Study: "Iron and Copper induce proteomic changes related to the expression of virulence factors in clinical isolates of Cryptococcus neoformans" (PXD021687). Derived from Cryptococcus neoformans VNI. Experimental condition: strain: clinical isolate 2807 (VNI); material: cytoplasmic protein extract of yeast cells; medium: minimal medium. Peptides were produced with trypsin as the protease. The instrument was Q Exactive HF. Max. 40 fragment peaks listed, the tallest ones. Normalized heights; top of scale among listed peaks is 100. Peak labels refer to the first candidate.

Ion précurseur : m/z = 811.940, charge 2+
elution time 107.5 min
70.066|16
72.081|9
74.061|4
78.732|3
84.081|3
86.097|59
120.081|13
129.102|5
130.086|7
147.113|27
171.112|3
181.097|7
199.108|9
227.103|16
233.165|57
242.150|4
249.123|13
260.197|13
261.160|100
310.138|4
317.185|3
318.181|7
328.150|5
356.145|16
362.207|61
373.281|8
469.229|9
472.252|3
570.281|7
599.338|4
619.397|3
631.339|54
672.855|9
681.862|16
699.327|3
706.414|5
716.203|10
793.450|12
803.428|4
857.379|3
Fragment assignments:
imm P	70.066
imm V	72.081
imm T	74.061
imm K-NH3	84.081
imm L/I	86.097
imm F	120.081
y1-H2O	129.102
y1-NH3	130.086
y1	147.113
int TP-CO	171.112
int TP-H2O	181.097
int TP	199.108
int PE	227.103
a2	233.165
int FT	249.123
y2	260.197
b2	261.160
int TPE-H2O	310.138
int TPE	328.150
int PEE	356.145
b3	362.207
y3	373.281
int PEEI	469.229
y11-CH4SO^2	599.338
y11^2	631.339
y12-H2O^2	672.855
y12^2	681.862
y6	706.414
y7	793.450
parent-NH3^2	803.428
ID: IFTPEEISSM(ox)VLIK (0.99)
Mods: oxidation on M10
Theoretical neutral mass: 1621.8637 Da
Explained intensity: 93%
Precursor neutral mass: 1621.865 Da
Order not shown by the fragments: I1-F2, P4-I7, S9-V11